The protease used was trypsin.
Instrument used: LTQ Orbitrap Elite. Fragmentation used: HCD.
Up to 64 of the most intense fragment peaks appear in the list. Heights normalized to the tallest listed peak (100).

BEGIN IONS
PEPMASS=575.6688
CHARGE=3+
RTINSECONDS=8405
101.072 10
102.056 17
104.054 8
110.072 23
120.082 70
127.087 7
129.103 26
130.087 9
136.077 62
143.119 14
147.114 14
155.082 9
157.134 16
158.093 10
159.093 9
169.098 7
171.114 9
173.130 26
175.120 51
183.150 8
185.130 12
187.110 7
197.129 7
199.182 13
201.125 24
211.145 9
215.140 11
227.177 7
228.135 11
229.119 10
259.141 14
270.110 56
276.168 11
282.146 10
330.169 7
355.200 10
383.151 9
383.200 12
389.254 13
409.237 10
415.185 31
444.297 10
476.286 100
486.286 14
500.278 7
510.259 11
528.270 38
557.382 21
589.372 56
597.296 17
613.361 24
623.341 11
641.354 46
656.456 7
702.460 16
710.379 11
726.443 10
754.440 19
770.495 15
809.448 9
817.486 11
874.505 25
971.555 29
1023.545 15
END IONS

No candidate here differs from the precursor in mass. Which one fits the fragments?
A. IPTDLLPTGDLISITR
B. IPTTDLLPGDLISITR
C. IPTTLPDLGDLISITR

Option B. Matches among the b and y ions: 11 for A, 15 for B and 11 for C.

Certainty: confident, 99%
What each peak is:
mz,ion
127.087,int PG-CO
155.082,int PG
158.093,y1-NH3
173.130,int IS-CO
175.120,y1
183.150,a2
197.129,int IT-H2O
199.182,int LL-CO
201.125,int IS
211.145,b2
215.140,int IT
227.177,int LL
229.119,int DL
259.141,y2-NH3
270.110,int PGD
276.168,y2
330.169,int TDL
389.254,y3
415.185,int PTTD
476.286,y4
486.286,y9++
500.278,a5
510.259,b5-H2O
528.270,b5
589.372,y5
613.361,a6
623.341,b6-H2O
641.354,b6
702.460,y6
726.443,a7
754.440,b7
817.486,y7
874.505,y8
971.555,y9
1023.545,b10